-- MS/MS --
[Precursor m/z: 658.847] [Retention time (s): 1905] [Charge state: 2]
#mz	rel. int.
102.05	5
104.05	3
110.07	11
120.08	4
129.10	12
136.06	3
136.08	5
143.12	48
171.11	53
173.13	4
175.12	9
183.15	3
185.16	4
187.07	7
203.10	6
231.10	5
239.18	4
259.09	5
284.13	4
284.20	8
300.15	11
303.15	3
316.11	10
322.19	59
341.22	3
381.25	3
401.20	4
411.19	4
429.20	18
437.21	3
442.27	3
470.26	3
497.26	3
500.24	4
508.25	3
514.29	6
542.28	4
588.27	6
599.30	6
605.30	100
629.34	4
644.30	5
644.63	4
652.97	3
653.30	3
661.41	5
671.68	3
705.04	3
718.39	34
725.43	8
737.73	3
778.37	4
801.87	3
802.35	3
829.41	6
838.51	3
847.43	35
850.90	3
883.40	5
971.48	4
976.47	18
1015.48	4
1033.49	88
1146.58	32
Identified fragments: y5 at 605.30; y9 at 1033.49; y2 at 322.19; b2 at 171.11; a2 at 143.12; y7 at 847.43; y6 at 718.39; y10 at 1146.58; y8 at 976.47; int LGEE at 429.20; int LGE at 300.15; int GEE at 316.11; y1 at 175.12; b3 at 284.20; int GE at 187.07; y5-NH3 at 588.27; b6 at 599.30; int EE-CO at 231.10; E immonium at 102.05; int EE at 259.09; y9-H2O at 1015.48; F immonium at 120.08; b4 at 341.22; y3 at 437.21; b5 at 470.26; y4 at 508.25
Sequence: AVLGEELPADFR - near certain, 99%
Mods: none
Elemental formula: C59H93N15O19
Calculated monoisotopic mass: 1315.6772 Da
Explained intensity: 78%
Source protein: Arginine--tRNA ligase (argS, B2UPU8)
Protein positions: 17-28
Observed mass: 1315.679 Da

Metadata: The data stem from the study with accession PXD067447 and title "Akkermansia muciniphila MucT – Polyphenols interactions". Sample: Akkermansia muciniphila ATCC BAA-835. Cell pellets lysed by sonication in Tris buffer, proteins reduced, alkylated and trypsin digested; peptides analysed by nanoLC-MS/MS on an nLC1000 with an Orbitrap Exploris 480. Sample conditions: strain: MucT (ATCC BAA-835); material: cells; medium: basal medium; treatment: vehicle control; time: 21 h. Proteins were cut into peptides with trypsin. Fragmentation: HCD; instrument: Orbitrap Exploris 480.